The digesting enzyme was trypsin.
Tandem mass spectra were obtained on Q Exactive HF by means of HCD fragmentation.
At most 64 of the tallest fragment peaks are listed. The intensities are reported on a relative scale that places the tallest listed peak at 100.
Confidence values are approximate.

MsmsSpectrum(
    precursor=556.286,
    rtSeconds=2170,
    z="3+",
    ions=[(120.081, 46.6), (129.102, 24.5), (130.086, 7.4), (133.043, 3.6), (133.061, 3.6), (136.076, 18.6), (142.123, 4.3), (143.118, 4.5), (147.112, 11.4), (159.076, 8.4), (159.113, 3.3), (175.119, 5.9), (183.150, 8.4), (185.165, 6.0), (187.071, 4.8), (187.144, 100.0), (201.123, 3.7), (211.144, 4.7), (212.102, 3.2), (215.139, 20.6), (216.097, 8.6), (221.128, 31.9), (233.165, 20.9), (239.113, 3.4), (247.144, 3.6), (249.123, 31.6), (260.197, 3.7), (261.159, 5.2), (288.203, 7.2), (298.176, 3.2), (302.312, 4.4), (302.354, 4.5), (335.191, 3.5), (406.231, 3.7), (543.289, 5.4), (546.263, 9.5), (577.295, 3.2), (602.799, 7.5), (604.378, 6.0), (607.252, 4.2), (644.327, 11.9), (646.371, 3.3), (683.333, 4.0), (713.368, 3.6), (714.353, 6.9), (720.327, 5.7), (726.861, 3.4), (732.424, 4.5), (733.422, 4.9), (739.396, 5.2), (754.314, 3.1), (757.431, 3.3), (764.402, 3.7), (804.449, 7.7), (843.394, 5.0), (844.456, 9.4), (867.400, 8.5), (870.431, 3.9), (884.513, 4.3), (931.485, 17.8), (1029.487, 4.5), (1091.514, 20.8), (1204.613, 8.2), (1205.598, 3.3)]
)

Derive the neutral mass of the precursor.
Applying (m/z − 1.00728) × 3 yields 1665.836 Da.

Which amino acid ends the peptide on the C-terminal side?
The residue is lysine (K).

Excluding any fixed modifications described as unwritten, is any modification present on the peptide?
Yes, it is modified: carbamidomethylation on C6.

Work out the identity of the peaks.
imm(F) = 120.081, y(1)-H2O = 129.102, y(1)-NH3 = 130.086, imm(C(cam)) = 133.043, y(1) = 147.112, a(2) = 187.144, SI internal = 201.123, b(2) = 215.139, TF-CO internal = 221.128, FI-CO internal = 233.165, TH internal = 239.113, TF internal = 249.123, FI internal = 261.159, b(3)-H2O = 298.176, y(3) = 335.191, y(4) = 406.231, y(5) = 543.289, y(10)(2+) = 546.263, y(11)(2+) = 602.799, y(6) = 644.327, y(13)(2+) = 726.861, y(7)-H2O = 739.396, y(7) = 757.431, y(8) = 844.456, y(9) = 931.485, y(10) = 1091.514, y(11) = 1204.613

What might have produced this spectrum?
- TITFIC[Carbamidomethyl]SSITHATSK, 99%

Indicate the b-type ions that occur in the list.
b2.

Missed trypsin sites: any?
No, none.